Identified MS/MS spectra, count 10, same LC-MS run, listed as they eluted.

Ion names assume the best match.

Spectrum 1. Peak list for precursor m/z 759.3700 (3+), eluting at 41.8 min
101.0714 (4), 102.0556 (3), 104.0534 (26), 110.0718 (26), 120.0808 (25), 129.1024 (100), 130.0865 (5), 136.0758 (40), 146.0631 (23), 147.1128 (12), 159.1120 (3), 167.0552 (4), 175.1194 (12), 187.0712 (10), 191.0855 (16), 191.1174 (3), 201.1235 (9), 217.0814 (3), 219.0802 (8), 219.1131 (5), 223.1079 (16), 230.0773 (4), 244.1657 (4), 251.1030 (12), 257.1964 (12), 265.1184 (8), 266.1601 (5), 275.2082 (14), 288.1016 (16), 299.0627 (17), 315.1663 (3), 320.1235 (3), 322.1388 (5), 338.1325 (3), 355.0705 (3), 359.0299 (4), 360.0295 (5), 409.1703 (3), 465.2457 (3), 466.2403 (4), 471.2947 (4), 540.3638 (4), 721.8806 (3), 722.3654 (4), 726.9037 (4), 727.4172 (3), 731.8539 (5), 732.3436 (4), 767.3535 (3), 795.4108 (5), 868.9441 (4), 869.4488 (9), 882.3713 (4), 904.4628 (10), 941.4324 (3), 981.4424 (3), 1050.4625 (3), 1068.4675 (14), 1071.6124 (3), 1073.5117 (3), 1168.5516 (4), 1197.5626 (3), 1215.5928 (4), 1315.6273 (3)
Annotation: 129.1024 -> y1-18; 136.0758 -> imm. Y; 104.0534 -> imm. M; 110.0718 -> imm. H; 120.0808 -> imm. F; 191.0855 -> a2; 288.1016 -> b3-18; 275.2082 -> y2; 257.1964 -> y2-18; 147.1128 -> y1; 904.4628 -> y14^2; 219.0802 -> b2; 130.0865 -> y1-17; 322.1388 -> int(SYA); 795.4108 -> y12^2; 101.0714 -> imm. Q; 540.3638 -> y4; 868.9441 -> y13^2; 721.8806 -> y11^2; 338.1325 -> int(SSY); 320.1235 -> int(SSY-18); 409.1703 -> int(SSYA); 102.0556 -> imm. E
Rank 1: MSSYAFFVQTC(+57.02)REEHKKK
Assignment confidence: 90%
Elemental formula: C100H154N28O29S2
Cleavages seen: 8 of 17
Precursor neutral mass: 2275.088 Da

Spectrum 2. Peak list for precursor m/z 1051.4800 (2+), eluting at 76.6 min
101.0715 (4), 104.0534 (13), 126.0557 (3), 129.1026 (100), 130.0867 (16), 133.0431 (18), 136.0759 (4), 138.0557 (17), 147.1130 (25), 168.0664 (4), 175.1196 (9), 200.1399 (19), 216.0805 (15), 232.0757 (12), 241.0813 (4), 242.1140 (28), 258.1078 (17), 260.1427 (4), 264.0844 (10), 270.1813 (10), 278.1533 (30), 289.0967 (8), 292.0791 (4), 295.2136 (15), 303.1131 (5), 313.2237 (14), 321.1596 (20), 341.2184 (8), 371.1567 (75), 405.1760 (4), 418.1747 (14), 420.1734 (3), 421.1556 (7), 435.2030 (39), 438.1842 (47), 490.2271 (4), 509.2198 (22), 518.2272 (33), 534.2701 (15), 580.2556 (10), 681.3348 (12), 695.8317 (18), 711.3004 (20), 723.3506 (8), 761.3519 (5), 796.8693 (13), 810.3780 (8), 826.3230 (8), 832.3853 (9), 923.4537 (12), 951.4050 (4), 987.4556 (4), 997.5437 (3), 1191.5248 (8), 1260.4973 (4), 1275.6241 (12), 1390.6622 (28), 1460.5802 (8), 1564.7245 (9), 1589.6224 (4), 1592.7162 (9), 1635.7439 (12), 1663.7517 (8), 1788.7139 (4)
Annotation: 129.1026 -> y1-18; 438.1842 -> y3; 278.1533 -> y2; 1390.6622 -> b12; 147.1130 -> y1; 509.2198 -> y4; 711.3004 -> y6; 200.1399 -> b2; 133.0431 -> imm. C(cam); 695.8317 -> b12^2; 130.0867 -> y1-17; 295.2136 -> b3-18; 313.2237 -> b3; 796.8693 -> b14^2; 104.0534 -> imm. M; 1275.6241 -> b11; 580.2556 -> y5; 832.3853 -> b15^2; 1592.7162 -> b14; 1460.5802 -> y12; 826.3230 -> y7; 1663.7517 -> b15; 421.1556 -> y3-17; 761.3519 -> b13^2; 303.1131 -> int(AAC(+57.02)); 951.4050 -> y16^2; 101.0715 -> imm. Q; 1260.4973 -> y10; 136.0759 -> imm. Y; 1788.7139 -> y15; 260.1427 -> y2-18; 420.1734 -> y3-18; 997.5437 -> b9
Rank 1: AKLAEQAERYDDMAAC(+57.02)MK selected as M+1
Assignment confidence: 90%
Elemental formula: C86H141N25O30S3
Cleavages seen: 12 of 17
Precursor neutral mass: 2100.945 Da (M+1 peak)

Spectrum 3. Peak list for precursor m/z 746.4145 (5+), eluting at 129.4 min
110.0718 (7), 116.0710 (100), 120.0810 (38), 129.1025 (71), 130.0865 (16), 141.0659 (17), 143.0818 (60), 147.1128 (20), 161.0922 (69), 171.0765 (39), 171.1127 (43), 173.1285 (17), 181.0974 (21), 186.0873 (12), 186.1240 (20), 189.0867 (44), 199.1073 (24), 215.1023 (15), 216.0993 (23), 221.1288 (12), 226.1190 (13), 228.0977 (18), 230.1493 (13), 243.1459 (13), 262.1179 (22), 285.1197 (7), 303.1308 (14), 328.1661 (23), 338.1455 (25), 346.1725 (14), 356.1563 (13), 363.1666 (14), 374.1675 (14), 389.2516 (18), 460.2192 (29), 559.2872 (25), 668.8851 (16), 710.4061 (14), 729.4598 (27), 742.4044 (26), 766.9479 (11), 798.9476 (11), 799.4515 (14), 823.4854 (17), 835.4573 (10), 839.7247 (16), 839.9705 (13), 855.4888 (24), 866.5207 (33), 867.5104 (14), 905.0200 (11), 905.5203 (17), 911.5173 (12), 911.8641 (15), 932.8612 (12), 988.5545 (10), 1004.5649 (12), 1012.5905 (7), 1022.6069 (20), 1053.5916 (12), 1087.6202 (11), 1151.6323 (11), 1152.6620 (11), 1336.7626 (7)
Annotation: 129.1025 -> y1-18; 161.0922 -> a2; 189.0867 -> b2; 171.0765 -> b2-18; 120.0810 -> imm. F; 866.5207 -> y8; 460.2192 -> int(PTFN); 729.4598 -> y7; 742.4044 -> y14^2; 559.2872 -> int(PTFNV); 855.4888 -> y16^2; 216.0993 -> int(TGG); 147.1128 -> y1; 1022.6069 -> y10; 228.0977 -> b3-18; 389.2516 -> y3; 905.5203 -> y17^2 13C; 823.4854 -> y16-64^2; 668.8851 -> y13^2; 130.0865 -> y1-17; 346.1725 -> a5; 710.4061 -> y14-64^2; 374.1675 -> b5; 303.1308 -> b4; 363.1666 -> int(TFN); 799.4515 -> y15^2 13C; 356.1563 -> b5-18; 226.1190 -> int(GAP); 932.8612 -> y26^3; 186.0873 -> int(GGA); 798.9476 -> y15^2; 1151.6323 -> y11; 905.0200 -> y17^2; 766.9479 -> y15-64^2; 110.0718 -> imm. H; 285.1197 -> b4-18; 1336.7626 -> y13
Rank 1: STGGAPTFNVTVTKTDKTLVLLM(+15.99)GKEGVHGGLINKK
Assignment confidence: 90%
Elemental formula: C164H279N45O51S
Cleavages seen: 15 of 35
Precursor neutral mass: 3727.036 Da

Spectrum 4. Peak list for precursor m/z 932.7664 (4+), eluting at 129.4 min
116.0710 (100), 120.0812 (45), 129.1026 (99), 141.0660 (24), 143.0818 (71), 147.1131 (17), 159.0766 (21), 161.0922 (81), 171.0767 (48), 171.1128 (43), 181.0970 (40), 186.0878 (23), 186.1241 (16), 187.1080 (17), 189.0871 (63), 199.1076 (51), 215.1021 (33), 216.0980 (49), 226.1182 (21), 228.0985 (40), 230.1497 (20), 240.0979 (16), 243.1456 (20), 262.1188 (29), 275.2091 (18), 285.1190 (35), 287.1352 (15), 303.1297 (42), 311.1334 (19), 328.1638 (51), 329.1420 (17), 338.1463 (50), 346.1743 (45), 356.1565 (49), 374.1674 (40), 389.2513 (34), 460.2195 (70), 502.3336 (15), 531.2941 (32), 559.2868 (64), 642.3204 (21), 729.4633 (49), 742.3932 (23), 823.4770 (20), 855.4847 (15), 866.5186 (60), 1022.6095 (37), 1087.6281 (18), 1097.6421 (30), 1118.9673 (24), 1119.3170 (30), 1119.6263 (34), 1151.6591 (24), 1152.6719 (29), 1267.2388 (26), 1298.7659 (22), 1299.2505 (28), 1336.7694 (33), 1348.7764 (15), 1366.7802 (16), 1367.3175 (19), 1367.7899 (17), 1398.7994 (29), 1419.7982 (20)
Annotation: 129.1026 -> y1-18; 161.0922 -> a2; 460.2195 -> int(PTFN); 559.2868 -> int(PTFNV); 189.0871 -> b2; 866.5186 -> y8; 356.1565 -> b5-18; 729.4633 -> y7; 216.0980 -> int(TGG); 171.0767 -> b2-18; 120.0812 -> imm. F; 346.1743 -> a5; 303.1297 -> b4; 228.0985 -> b3-18; 374.1674 -> b5; 1022.6095 -> y10; 285.1190 -> b4-18; 389.2513 -> y3; 1336.7694 -> y13; 1398.7994 -> y26^2; 1152.6719 -> y11 13C; 1151.6591 -> y11; 1118.9673 -> y31^3; 186.0878 -> int(GGA); 226.1182 -> int(GAP); 1419.7982 -> y14-64; 275.2091 -> y2; 147.1131 -> y1; 502.3336 -> y4; 855.4847 -> y16^2; 287.1352 -> int(TGGA)
Rank 1: STGGAPTFNVTVTKTDKTLVLLM(+15.99)GKEGVHGGLINKK
Assignment confidence: 90%
Elemental formula: C164H279N45O51S
Cleavages seen: 14 of 35
Precursor neutral mass: 3727.036 Da

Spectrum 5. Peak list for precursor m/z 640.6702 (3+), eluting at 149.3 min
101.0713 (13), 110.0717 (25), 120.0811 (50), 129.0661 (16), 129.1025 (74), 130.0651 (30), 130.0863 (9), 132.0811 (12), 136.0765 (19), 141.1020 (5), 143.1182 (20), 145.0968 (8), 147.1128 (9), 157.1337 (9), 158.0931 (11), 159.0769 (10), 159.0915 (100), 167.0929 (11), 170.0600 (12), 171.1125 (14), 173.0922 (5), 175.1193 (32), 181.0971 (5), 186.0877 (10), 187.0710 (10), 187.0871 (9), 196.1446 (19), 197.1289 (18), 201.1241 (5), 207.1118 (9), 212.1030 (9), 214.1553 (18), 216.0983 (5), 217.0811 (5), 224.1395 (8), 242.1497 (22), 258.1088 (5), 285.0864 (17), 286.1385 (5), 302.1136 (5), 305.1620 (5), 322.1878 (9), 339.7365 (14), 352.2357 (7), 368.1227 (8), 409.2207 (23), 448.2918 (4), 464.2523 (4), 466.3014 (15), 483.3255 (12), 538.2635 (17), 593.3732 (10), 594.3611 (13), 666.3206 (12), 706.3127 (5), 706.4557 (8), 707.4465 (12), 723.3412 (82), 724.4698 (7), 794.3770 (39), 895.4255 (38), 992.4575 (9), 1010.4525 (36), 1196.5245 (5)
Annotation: 159.0915 -> imm. W; 723.3412 -> y6; 120.0811 -> imm. F; 794.3770 -> y7; 895.4255 -> y8; 1010.4525 -> y9; 175.1193 -> y1; 409.2207 -> y3; 242.1497 -> b2; 214.1553 -> a2; 538.2635 -> y4; 129.0661 -> int(AG); 466.3014 -> b4-17; 101.0713 -> a1; 594.3611 -> b5-17; 666.3206 -> y5; 483.3255 -> b4; 707.4465 -> b6-17; 158.0931 -> y1-17; 186.0877 -> int(GQ); 593.3732 -> b5-18; 322.1878 -> y2; 224.1395 -> b2-18; 706.4557 -> b6-18; 145.0968 -> int(TA-28); 724.4698 -> b6; 352.2357 -> b3-18; 217.0811 -> int(DT); 173.0922 -> int(TA); 305.1620 -> y2-17; 706.3127 -> y6-17; 1196.5245 -> y10; 258.1088 -> int(QE); 302.1136 -> int(WD)
Rank 1: QIKLQIWDTAGQESFR
Assignment confidence: 99%
Elemental formula: C86H134N24O26
Cleavages seen: 12 of 15
Precursor neutral mass: 1918.989 Da

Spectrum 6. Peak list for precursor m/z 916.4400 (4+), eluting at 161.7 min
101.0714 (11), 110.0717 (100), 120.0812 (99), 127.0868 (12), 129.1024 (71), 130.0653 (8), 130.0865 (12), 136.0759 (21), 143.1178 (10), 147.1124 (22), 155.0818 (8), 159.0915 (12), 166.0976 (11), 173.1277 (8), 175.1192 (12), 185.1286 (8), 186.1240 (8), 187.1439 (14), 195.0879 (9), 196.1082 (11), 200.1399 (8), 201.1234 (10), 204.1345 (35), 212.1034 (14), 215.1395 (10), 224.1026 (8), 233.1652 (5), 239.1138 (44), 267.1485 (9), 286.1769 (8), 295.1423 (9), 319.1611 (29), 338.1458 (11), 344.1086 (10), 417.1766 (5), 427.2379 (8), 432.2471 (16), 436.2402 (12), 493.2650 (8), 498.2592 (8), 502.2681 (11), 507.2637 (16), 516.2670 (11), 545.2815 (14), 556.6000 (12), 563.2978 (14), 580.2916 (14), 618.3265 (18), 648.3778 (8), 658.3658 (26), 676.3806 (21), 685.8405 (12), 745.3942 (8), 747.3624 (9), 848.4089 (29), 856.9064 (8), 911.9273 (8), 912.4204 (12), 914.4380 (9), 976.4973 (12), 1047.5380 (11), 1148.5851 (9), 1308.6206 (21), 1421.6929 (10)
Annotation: 110.0717 -> imm. H; 120.0812 -> imm. F; 129.1024 -> y1-18; 204.1345 -> y2; 848.4089 -> y7; 319.1611 -> y3; 147.1124 -> y1; 1308.6206 -> y11; 618.3265 -> y5; 432.2471 -> y4; 212.1034 -> int(PN); 130.0865 -> y1-17; 159.0915 -> imm. W; 127.0868 -> int(GP-28); 976.4973 -> y8; 338.1458 -> b3; 101.0714 -> imm. Q; 1047.5380 -> y9; 1421.6929 -> y12; 201.1234 -> int(LS); 1148.5851 -> y10; 295.1423 -> int(FF); 267.1485 -> int(FF-28); 747.3624 -> y6; 155.0818 -> int(GP); 186.1240 -> y2-18; 200.1399 -> int(AK); 173.1277 -> int(LS-28); 911.9273 -> precursor-18^4; 417.1766 -> int(TEW)
Rank 1: (+42.01)-HTGPGILSMANAGPNTNGSQFFIC(+57.02)TAKTEWLDGK
Assignment confidence: 90%
Elemental formula: C160H244N44O51S2
Cleavages seen: 13 of 33
Precursor neutral mass: 3661.731 Da

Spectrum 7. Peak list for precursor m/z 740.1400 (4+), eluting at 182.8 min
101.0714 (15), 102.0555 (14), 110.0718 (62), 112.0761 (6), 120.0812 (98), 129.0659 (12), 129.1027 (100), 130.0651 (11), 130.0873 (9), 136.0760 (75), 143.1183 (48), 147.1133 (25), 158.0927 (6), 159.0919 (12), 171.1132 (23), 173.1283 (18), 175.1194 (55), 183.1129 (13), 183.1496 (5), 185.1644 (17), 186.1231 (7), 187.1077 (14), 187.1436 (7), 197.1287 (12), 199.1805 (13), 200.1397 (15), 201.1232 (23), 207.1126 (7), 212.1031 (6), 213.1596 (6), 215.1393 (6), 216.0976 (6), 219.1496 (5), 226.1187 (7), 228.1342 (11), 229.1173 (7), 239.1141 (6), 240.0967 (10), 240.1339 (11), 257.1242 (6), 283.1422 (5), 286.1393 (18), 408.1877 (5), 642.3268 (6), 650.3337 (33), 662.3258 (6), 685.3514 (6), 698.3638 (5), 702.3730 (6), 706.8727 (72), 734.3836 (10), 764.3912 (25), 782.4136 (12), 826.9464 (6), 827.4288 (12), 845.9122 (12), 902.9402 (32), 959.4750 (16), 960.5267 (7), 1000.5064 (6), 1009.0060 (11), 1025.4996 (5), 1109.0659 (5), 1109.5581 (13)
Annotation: 136.0760 -> imm. Y; 706.8727 -> y11^2; 110.0718 -> imm. H; 175.1194 -> y1; 143.1183 -> a2; 650.3337 -> y10^2; 902.9402 -> y14^2; 764.3912 -> y12^2; 201.1232 -> int(SL); 171.1132 -> b2; 173.1283 -> int(SL-28); 286.1393 -> b3; 185.1644 -> int(LV-28); 959.4750 -> y15^2; 200.1397 -> int(VQ-28); 101.0714 -> imm. Q; 187.1077 -> int(VS); 102.0555 -> imm. E; 1109.5581 -> y18^2 13C; 183.1129 -> int(SL-18); 827.4288 -> b8; 845.9122 -> y13^2; 228.1342 -> int(VQ); 1009.0060 -> y16^2; 229.1173 -> int(ID); 702.3730 -> y5; 158.0927 -> y1-17; 257.1242 -> int(QQ); 213.1596 -> int(LV); 216.0976 -> int(TN); 1000.5064 -> y16-17^2; 685.3514 -> y5-17; 1109.0659 -> y18^2; 698.3638 -> y11-17^2
Rank 1: GIDVQQVSLVINYDLPTNRENYIHR selected as M+1
Assignment confidence: 90%
Elemental formula: C130H206N38O41
Cleavages seen: 13 of 24
Precursor neutral mass: 2956.531 Da (M+1 peak)

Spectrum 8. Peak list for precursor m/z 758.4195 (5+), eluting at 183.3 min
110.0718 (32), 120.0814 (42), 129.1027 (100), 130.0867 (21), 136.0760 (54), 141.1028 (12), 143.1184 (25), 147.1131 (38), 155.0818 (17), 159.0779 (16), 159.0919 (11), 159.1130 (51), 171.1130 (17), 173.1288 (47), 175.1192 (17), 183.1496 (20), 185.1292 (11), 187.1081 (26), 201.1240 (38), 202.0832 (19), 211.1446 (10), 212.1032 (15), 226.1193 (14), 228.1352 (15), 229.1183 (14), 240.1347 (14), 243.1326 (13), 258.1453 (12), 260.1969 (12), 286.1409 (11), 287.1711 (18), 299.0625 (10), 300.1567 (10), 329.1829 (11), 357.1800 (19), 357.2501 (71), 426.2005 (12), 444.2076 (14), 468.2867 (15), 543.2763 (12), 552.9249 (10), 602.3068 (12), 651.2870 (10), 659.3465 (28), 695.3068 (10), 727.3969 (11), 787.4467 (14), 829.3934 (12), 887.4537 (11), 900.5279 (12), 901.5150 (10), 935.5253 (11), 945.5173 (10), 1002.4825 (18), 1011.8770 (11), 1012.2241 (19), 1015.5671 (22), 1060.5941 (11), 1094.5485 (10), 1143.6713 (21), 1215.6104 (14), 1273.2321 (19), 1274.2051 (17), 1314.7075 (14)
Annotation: 129.1027 -> y1-18; 357.2501 -> y3; 159.1130 -> a2; 147.1131 -> y1; 110.0718 -> imm. H; 187.1081 -> b2; 1015.5671 -> y9; 130.0867 -> y1-17; 1143.6713 -> y10; 357.1800 -> int(GGLE); 202.0832 -> int(SGG); 1273.2321 -> y23^2; 228.1352 -> int(GGL); 468.2867 -> y4-18; 787.4467 -> y7; 226.1193 -> b3-18; 240.1347 -> int(LSG-18); 1314.7075 -> b25-17^2; 543.2763 -> b6; 900.5279 -> y8; 260.1969 -> y2; 258.1453 -> int(LSG); 1011.8770 -> y27^3; 1060.5941 -> y19^2; 935.5253 -> y17^2; 329.1829 -> int(AEK); 300.1567 -> int(GLE)
Rank 1: VSGGLEVLAEKC(+57.02)PNLTHLNLSGNKIKDLSTIEPLK
Assignment confidence: 90%
Elemental formula: C166H283N45O53S
Cleavages seen: 13 of 34
Precursor neutral mass: 3787.061 Da

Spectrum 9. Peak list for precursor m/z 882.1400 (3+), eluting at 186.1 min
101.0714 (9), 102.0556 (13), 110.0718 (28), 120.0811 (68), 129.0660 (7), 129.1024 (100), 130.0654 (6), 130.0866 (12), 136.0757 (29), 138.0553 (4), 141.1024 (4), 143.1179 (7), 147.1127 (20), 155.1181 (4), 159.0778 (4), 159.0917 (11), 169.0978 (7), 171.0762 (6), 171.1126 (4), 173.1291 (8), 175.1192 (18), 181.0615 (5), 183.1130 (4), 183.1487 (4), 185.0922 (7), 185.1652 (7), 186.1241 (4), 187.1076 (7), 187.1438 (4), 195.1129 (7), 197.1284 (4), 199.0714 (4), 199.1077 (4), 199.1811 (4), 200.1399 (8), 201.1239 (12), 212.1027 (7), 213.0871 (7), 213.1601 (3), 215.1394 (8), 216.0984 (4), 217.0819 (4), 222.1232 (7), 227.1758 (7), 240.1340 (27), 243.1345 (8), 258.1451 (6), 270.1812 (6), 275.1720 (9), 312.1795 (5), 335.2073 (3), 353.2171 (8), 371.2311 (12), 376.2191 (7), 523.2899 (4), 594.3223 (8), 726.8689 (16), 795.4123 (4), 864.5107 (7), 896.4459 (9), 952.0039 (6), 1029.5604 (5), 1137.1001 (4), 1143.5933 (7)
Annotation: 129.1024 -> y1-18; 120.0811 -> imm. F; 136.0757 -> imm. Y; 240.1340 -> b2-18; 147.1127 -> y1; 102.0556 -> a1; 130.0866 -> y1-17; 201.1239 -> y2-17; 371.2311 -> b3; 275.1720 -> y3; 101.0714 -> imm. Q; 200.1399 -> y2-18; 353.2171 -> b3-18; 594.3223 -> y6; 376.2191 -> y4; 258.1451 -> b2; 1029.5604 -> y20^2; 1137.1001 -> y22^2; 523.2899 -> y5
Rank 1: EKLSQGVTLVVDRYAFSGVAFTGAK selected as M+1
Assignment confidence: 85%
Elemental formula: C120H191N31O36
Cleavages seen: 8 of 24
Precursor neutral mass: 2643.398 Da (M+1 peak)

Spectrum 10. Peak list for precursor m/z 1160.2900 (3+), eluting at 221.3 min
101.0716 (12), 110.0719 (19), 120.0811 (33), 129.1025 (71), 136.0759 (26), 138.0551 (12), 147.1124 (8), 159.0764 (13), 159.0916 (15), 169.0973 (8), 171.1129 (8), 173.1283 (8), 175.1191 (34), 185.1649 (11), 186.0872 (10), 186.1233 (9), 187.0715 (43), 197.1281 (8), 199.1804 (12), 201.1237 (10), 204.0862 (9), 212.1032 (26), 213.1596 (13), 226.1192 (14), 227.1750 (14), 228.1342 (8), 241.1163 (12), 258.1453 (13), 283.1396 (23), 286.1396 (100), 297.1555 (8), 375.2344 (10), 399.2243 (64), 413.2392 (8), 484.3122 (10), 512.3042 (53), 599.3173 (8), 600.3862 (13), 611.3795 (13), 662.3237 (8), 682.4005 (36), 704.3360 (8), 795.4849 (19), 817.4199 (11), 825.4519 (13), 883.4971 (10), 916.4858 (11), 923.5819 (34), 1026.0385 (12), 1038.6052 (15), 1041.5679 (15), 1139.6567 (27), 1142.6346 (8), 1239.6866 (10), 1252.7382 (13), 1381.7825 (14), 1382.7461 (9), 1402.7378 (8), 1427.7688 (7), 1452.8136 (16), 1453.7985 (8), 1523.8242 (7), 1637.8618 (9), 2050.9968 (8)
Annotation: 286.1396 -> b3; 399.2243 -> b4; 512.3042 -> b5; 187.0715 -> b2; 682.4005 -> y6; 175.1191 -> y1; 923.5819 -> y8; 120.0811 -> imm. F; 1139.6567 -> y10; 212.1032 -> int(PN); 283.1396 -> int(PNA); 795.4849 -> y7; 110.0719 -> imm. H; 1452.8136 -> y13; 1038.6052 -> y9; 227.1750 -> int(LL); 1381.7825 -> y12; 1252.7382 -> y11; 213.1596 -> int(VL); 258.1453 -> a3; 159.0764 -> a2; 611.3795 -> b6; 199.1804 -> int(LL-28); 1026.0385 -> y19^2; 101.0716 -> imm. Q; 185.1649 -> int(VL-28); 201.1237 -> int(SL); 375.2344 -> y3; 484.3122 -> a5; 186.0872 -> int(AN); 171.1129 -> int(AV); 173.1283 -> int(SL-28)
Rank 1: DAVLLVFANKQDLPNAMNAAEITDKLGLHSLR selected as M+1
Assignment confidence: 90%
Elemental formula: C153H253N43O47S
Cleavages seen: 16 of 31
Precursor neutral mass: 3477.848 Da (M+1 peak)

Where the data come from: Organism of origin: Homo sapiens. The sample: material: peripheral blood mononuclear cells; treatment: untreated control; extract: cytoplasmic proteins; method: LC-MS/MS, Q Exactive. The digest was prepared with trypsin. Fragmentation by HCD.